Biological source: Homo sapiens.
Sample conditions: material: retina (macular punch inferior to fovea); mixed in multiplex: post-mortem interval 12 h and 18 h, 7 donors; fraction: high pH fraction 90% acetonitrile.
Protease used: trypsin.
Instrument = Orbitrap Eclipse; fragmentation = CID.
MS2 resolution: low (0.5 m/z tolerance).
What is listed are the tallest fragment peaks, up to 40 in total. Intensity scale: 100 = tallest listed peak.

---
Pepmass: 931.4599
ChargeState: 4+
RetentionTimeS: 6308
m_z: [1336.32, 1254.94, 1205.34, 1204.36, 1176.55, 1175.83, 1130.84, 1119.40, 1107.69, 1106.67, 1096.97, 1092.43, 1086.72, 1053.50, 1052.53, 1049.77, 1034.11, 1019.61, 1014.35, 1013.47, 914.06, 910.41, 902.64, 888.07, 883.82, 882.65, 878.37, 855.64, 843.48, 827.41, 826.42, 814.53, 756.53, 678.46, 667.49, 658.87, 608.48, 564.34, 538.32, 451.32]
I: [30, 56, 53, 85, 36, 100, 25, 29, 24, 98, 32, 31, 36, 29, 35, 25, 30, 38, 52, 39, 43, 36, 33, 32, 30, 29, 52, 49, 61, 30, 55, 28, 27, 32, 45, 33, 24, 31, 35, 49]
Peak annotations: y18++ 1175.83; y19++ 1204.36; y20++ 1254.94; b4 826.42; y1 451.32; y3 667.49; y6 1013.47; y15++ 1019.61; b6 1052.53; y2 538.32; y21++ 1336.32; b4 13C 827.41; b6 13C 1053.50; y4 814.53; b7++ 608.48
Call: (+304.21)-TIC(+57.02)FPEYTGPNTYEDAAAYIQAQFESK(+304.21)
Confidence: highly likely, 90%
Mods: a TMTpro tag on the N-terminus, carbamidomethylation on C3 and a TMTpro tag on K27; Elemental formula: C156[13C]14H250N34[15N]4O53S; Calculated mass: 3721.8107 Da; Mass error: -0.1 ppm; Share of listed intensity explained: 41%; From protein: Guanine nucleotide-binding protein G(o) subunit alpha (GNAO1, P09471); Neutral mass: 3721.810 Da; Peptide ends: one end was not made by the enzyme